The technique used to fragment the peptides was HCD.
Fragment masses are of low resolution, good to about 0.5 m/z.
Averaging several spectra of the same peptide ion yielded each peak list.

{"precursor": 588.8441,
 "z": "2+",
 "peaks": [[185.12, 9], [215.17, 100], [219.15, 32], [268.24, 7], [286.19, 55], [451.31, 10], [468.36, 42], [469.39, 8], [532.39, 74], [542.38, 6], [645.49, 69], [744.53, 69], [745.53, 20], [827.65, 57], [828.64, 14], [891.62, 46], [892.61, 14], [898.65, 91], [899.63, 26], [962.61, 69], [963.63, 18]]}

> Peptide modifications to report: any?
Yes - oxidation on M8.

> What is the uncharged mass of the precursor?
1175.674 Da, where the mass equals 2 times (m/z − 1.00728).

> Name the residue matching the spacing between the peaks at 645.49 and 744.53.
They sit 99.04 apart, and that matches valine (V) (residue mass 99.07).

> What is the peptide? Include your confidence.
TLAFVLPM[+15.9949]LR - near certain

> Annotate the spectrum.
215.17 b2 | 532.39 y4 or b5 | 744.53 y6 | 962.61 y8 | 645.49 y5 | 286.19 b3 | 891.62 y7 | 745.53 y6 iso1 | 963.63 y8 iso1 | 892.61 y7 iso1 | 268.24 b3-H2O